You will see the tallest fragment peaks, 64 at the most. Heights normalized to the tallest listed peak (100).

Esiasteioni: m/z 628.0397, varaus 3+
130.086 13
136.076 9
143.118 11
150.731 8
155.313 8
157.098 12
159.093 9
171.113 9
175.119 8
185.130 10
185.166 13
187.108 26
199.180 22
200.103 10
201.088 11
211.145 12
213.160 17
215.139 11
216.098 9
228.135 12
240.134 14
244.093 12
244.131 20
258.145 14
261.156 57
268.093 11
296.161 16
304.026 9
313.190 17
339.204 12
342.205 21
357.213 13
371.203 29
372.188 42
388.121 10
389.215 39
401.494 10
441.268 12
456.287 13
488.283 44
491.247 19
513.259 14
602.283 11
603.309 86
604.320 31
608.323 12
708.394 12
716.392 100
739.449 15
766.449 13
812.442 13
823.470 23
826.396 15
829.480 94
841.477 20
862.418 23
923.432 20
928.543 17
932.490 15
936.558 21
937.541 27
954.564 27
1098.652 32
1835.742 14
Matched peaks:
y(2) +NK 261.16
y(3) +Q 389.22
y(4) +V 488.28
y(5) +D 603.31
y(6) +L 716.39
y(7) +L 829.48
y(8) +V 928.54
y(10) +GL 1098.65
b(2) +VG 157.10
b(3) +S 244.13
b(4) +L 357.21
b(5) +V 456.29
b(9) 841.48
b(10) +L 954.56
y(1)-NH3 130.09
y(3)-H2O 371.20
y(3)-NH3 372.19
y(7)-NH3 812.44
b(4)-H2O 339.20
b(8)-H2O 766.45
b(9)-H2O 823.47
b(10)-H2O 936.56
b(10)-NH3 937.54
internal-LG-CO 143.12
internal-LG 171.11
internal-LV-CO 185.17
internal-LV 213.16
internal-TL 215.14
internal-NT 216.10
internal-VQ 228.14
internal-GSL-H2O 240.13
internal-GSL 258.15
internal-LLD 342.21
Top candidate: VGSLVNTLGLVLLDVQNK
Match probability: 0.99
Theoretical neutral mass: 1881.0935 Da | Precursor error: +2.0 ppm | Cleavages seen: 13 of 17

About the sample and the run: Digested with trypsin. Dissociation method: HCD.